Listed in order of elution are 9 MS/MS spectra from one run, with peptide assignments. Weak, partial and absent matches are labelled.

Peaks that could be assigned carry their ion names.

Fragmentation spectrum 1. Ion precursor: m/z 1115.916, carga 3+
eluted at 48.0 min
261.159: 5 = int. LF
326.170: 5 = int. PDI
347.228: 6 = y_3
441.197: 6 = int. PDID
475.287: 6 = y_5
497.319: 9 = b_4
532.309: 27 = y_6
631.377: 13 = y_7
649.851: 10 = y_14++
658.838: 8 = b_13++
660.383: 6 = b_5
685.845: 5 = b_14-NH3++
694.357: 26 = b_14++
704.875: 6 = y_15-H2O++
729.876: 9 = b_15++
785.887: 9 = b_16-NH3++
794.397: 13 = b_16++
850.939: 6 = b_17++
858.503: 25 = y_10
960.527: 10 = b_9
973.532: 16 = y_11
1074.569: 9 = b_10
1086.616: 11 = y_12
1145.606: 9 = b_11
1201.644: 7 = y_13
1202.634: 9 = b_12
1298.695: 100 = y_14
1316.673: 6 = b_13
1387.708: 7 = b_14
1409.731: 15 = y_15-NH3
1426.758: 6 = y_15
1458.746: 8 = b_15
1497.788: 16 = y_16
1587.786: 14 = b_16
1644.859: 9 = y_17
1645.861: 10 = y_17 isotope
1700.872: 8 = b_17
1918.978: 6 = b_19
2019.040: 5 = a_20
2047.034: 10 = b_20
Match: VRIQYGGSVNAGNAAELFAQPDIDGGLVGGASLK with an M+1 precursor (confidence 99%)

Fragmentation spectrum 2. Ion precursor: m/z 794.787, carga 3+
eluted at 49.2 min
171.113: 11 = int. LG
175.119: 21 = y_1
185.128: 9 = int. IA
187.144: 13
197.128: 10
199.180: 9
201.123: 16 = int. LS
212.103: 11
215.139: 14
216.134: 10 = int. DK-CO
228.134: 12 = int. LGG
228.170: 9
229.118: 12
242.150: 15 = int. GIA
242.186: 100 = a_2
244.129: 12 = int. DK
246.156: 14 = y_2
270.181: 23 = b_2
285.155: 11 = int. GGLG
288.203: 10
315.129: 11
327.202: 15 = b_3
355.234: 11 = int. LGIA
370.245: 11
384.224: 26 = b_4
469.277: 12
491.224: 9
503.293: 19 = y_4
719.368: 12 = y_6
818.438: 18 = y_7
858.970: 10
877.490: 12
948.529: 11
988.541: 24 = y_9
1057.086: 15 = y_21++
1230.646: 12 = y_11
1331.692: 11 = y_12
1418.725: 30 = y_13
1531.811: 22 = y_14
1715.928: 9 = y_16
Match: (+57.02)-VLGGLGIAILSTNQGIVTDKEAR (confidence 70%)

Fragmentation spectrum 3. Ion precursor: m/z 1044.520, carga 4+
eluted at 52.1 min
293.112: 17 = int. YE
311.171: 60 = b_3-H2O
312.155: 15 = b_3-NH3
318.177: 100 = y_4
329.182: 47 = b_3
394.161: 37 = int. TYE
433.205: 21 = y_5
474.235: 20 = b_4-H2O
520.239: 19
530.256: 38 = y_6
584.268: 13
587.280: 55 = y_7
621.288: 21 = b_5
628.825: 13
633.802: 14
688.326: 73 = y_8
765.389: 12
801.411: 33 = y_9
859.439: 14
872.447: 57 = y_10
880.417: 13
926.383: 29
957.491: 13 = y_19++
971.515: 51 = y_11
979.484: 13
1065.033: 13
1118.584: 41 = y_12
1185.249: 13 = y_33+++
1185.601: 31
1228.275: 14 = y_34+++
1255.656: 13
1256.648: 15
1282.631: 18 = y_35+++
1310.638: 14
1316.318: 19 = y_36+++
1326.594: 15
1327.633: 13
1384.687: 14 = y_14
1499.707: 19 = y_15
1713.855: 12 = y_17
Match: NITYEVEDNQDNKEILKDVSLTIDEHFVAITGPN(+0.98)GGGK with an M+1 precursor (confidence 90%)

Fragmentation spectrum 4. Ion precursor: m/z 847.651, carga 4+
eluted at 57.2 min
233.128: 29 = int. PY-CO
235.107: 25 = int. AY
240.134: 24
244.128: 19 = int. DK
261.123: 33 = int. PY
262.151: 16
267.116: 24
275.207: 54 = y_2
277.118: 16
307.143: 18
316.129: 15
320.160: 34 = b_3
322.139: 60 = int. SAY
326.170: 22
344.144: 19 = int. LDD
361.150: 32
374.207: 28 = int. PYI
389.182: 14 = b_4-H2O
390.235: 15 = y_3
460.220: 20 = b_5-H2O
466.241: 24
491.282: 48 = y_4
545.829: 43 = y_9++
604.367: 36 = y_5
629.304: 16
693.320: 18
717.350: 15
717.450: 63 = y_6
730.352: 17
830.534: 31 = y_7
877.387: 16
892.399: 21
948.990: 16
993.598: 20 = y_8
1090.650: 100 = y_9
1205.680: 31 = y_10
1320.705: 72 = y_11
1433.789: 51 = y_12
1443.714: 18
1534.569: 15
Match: GYVSAYMC(+57.02)TDMDKMEAVLDDPYILITDKK with an M+2 precursor (confidence 90%)

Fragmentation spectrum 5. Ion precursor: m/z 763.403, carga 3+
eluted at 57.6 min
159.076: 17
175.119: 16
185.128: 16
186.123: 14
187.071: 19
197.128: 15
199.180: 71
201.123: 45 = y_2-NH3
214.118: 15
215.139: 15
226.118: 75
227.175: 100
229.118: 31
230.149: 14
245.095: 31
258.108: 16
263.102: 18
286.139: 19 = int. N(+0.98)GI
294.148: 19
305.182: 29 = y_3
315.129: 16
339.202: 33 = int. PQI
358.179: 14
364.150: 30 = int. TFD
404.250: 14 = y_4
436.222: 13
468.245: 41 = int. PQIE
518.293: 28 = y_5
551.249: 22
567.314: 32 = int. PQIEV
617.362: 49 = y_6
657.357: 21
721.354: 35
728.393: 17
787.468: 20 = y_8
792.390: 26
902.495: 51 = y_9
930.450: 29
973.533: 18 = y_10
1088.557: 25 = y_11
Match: GVPQIEVTFDIDAN(+0.98)GIVNVSAK with an M+1 precursor (confidence 90%)

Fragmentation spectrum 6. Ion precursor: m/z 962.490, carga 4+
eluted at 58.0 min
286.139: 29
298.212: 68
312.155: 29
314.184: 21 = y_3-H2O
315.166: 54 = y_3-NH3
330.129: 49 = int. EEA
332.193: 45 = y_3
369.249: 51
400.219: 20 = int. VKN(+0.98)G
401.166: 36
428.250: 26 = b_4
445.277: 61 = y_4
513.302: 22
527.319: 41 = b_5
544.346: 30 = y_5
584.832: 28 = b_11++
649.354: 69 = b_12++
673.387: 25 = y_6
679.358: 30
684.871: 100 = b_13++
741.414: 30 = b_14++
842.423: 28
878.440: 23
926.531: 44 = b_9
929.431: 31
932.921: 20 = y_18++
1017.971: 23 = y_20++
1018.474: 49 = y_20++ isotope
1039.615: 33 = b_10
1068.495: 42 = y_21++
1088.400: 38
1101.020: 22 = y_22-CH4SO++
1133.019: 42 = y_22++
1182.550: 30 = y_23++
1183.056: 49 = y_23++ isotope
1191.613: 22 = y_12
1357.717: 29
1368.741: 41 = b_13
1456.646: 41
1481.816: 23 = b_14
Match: LSLNVKN(+0.98)GVIEEALVETIGC(+57.02)SGMTHSAAM(+15.99)AAEVLQGK with an M+2 precursor (confidence 90%)

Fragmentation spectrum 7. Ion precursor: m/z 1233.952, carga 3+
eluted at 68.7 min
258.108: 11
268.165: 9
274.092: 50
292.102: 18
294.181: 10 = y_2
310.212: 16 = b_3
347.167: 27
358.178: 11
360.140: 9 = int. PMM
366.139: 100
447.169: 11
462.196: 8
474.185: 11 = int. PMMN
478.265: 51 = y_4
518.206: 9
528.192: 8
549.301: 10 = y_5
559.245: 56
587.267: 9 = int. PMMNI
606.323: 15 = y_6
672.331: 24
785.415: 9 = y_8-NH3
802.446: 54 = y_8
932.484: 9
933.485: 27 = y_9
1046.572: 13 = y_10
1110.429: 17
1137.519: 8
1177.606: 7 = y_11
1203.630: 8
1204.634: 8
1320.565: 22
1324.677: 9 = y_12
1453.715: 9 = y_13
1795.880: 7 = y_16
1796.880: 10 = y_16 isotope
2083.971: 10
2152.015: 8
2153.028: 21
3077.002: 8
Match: LPVPMMNILN(+0.98)GGAHAANTVDVQEFMIMPVGAPSFK with an M+2 precursor (confidence 55%) or LPVPMMN(+0.98)ILNGGAHAANTVDVQEFMIMPVGAPSFK with an M+2 precursor (confidence 15%) or LPVPMMNILNGGAHAAN(+0.98)TVDVQEFMIMPVGAPSFK with an M+2 precursor (confidence 10%) or LPVPMMNILNGGAHAANTVDVQEFMIMPVGAPSFK with an M+3 precursor (confidence 5%)
The 1 Da shift has two readings: isotope or deamidation.

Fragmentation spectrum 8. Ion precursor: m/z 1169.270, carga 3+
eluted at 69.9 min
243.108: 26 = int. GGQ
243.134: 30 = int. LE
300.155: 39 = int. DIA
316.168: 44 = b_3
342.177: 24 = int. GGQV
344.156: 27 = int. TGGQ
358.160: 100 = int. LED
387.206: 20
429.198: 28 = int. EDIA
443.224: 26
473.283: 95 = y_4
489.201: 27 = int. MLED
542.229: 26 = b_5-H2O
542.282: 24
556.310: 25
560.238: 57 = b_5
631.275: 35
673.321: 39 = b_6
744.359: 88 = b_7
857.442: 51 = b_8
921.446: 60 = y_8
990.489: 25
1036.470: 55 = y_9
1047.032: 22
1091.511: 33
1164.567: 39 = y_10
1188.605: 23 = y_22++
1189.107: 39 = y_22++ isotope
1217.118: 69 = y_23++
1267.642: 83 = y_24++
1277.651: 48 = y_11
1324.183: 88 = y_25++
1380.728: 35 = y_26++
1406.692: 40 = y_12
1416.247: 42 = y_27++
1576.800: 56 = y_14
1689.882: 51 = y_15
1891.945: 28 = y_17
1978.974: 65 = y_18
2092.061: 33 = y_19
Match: AMLEDIAILTGGQVISSDLGLELKDTTMDQLGR with an M+2 precursor (confidence 99%)

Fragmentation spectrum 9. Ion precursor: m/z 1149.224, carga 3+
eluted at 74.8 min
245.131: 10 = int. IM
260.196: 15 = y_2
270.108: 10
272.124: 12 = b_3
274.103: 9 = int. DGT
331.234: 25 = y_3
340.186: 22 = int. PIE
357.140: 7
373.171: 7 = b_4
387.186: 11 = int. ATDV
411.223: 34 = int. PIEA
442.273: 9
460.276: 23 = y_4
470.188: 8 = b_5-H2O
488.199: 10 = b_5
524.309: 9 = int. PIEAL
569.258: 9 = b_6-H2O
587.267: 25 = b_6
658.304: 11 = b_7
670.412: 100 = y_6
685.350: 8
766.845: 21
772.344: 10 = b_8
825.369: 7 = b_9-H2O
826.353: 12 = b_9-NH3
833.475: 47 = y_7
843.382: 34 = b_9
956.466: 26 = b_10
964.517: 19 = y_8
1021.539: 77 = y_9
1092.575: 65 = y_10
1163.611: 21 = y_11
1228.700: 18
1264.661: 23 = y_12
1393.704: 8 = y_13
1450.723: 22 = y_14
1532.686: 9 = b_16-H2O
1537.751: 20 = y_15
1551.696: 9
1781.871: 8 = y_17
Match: AEATDVANAIYDGTSAIMLSGETAAGMYPIEALK with an M+1 precursor (confidence 99%)

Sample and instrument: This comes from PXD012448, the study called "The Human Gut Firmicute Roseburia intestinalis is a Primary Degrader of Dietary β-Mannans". Sample source (organism): Roseburia intestinalis L1-82. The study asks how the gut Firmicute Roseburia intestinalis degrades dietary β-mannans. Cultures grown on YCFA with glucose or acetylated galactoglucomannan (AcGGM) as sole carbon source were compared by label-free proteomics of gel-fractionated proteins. Sample conditions: strain: L1-82; genome: PRJNA30005; medium: YCFA with 0.5% glucose; time: mid-exponential phase. Peptides were produced with trypsin as the protease. Acquisition: HCD on Q Exactive.